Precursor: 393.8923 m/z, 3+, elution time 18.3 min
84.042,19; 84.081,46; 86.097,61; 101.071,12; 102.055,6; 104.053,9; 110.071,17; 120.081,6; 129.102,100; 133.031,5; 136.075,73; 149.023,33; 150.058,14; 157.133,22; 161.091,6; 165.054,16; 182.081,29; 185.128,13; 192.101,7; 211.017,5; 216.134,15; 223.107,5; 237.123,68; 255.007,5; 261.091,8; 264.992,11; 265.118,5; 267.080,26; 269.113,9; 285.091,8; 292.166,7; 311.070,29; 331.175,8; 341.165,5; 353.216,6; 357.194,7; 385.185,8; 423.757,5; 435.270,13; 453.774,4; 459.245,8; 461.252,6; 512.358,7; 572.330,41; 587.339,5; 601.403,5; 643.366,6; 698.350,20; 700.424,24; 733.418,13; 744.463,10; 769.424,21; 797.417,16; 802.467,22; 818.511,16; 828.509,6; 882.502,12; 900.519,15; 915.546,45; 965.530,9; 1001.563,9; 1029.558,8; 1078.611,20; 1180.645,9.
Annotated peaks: 435.27: y3 | 572.33: y4 | 700.42: y5 | 828.51: y6 | 915.55: y7 | 1078.61: y8 | 265.12: b2 | 237.12: a2 | 84.08: Imm-K-NH3 | 86.10: Imm-L/I | 110.07: Imm-H | 120.08: Imm-F | 136.08: Imm-Y
Top candidate: TYSKKHFRI
Est. probability: 99%
Mods: none
Monoisotopic mass: 1178.6560 Da
Precursor error: -0.8 ppm
Bond coverage: 6 of 8
Source protein: Serine/threonine-protein kinase Chk2 (CHEK2, O96017)
Location: 138-146
Taxon: Homo sapiens
Observed mass: 1178.655 Da
Stretches of unproven order: F7-I9

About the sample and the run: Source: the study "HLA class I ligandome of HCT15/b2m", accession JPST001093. Origin (species): Homo sapiens. The peptides went into the measurement without being digested by a protease. The instrument in this experiment was Q Exactive.